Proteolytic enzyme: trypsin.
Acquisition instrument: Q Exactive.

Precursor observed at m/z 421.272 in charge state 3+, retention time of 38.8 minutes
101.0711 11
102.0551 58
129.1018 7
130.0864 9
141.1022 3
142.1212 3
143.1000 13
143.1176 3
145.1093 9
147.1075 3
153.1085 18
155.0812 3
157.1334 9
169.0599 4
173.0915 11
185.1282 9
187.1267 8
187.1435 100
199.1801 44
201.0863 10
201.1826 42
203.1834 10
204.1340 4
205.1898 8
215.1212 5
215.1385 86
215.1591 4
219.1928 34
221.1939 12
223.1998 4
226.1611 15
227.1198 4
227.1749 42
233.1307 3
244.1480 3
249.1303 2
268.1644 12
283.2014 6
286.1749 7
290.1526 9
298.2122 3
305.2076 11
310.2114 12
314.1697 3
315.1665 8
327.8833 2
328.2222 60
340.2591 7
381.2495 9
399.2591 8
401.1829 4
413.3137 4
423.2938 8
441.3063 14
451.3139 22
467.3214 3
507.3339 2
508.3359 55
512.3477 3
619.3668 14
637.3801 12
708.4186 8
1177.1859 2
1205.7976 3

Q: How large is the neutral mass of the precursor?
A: M = (m/z − 1.00728) × 3 = 1260.794 Da.

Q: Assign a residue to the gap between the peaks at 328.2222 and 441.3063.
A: The gap amounts to 113.0841; the matching residue is leucine or isoleucine (L/I) at residue mass 113.0841.

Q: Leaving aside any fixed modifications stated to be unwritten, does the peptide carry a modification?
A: Yes, report an iTRAQ 8-plex tag on K8.

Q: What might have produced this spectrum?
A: LTLILQEK[+304.2054] - fairly high

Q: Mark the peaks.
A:
187.1435	a2
215.1385	b2
328.2222	b3
102.0551	imm. E
451.3139	y1
226.1611	y1++
441.3063	b4
310.2114	b3-H2O
101.0711	imm. Q
708.4186	y3
423.2938	b4-H2O
340.2591	LIL internal
413.3137	a4

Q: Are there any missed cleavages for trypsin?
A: Zero missed sites.

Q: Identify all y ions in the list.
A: y1 and y3.